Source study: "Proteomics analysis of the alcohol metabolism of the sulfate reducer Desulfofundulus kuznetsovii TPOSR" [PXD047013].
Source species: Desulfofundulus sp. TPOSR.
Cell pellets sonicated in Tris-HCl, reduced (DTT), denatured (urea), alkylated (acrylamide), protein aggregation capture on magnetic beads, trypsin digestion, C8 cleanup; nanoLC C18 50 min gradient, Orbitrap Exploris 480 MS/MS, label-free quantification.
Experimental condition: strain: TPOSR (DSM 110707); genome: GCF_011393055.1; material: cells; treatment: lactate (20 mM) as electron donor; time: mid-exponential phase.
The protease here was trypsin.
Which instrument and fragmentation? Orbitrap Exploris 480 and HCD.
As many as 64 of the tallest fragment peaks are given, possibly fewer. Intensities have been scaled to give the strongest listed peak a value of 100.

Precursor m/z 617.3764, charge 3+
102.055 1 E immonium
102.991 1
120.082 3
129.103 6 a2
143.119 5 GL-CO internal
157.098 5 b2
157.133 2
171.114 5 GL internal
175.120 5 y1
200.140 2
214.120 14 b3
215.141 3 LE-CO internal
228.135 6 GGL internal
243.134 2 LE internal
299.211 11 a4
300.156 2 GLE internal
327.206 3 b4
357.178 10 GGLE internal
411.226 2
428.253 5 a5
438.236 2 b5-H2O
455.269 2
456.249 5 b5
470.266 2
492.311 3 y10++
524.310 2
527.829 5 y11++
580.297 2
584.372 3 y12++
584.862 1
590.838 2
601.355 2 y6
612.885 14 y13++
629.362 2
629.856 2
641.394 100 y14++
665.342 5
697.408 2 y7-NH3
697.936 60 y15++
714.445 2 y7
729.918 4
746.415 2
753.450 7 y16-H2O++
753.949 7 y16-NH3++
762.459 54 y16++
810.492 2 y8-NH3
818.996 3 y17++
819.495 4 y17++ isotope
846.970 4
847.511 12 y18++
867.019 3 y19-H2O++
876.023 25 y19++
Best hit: VGGLEIGGLAGVILGAAARR (almost certain)
Mods: none; Calculated mass: 1849.0898 Da; Error: +9.5 ppm; Matched intensity: 91%; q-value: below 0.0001; Source protein: Nicotinate-nucleotide--dimethylbenzimidazole phosphoribosyltransferase (cobT, A0A1M6EZJ1); Neutral mass: 1849.107 Da